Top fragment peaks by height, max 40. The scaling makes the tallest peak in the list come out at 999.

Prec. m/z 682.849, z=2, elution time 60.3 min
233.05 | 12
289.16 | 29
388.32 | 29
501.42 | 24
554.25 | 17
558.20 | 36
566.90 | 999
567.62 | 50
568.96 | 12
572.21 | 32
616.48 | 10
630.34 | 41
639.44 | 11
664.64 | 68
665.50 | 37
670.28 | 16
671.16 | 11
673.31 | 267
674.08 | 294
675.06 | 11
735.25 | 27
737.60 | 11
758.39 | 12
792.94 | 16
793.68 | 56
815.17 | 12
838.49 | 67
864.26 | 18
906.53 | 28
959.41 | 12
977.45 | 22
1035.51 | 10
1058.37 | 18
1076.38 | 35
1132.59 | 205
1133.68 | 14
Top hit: TMPELYEIVNR
Chance of being right: 99%
Modified residues: none; Theoretical neutral mass: 1363.6806 Da; Matched intensity: 69%; Backbone bonds with an ion: 7 of 10; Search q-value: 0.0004; Observed mass: 1363.683 Da; Order not shown by the fragments: T1-M2, P3-E4, N10-R11
Ion assignments: 289.16 y(2) | 388.32 y(3) | 501.42 y(4) | 566.90 y(9) 2+ | 572.21 b(5) | 630.34 y(5) | 674.08 precursor-H2O 2+ | 735.25 b(6) | 906.53 y(7) | 977.45 b(8) | 1076.38 b(9) | 1132.59 y(9) | 1133.68 y(9) isotope

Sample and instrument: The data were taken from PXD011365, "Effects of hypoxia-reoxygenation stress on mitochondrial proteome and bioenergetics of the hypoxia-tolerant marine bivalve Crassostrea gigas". Sample organism: Magallana gigas. The sample: material: gill mitochondria. Protein digestion was performed with trypsin. Fragmentation: CID. Fragment m/z values are accurate only to about 0.5.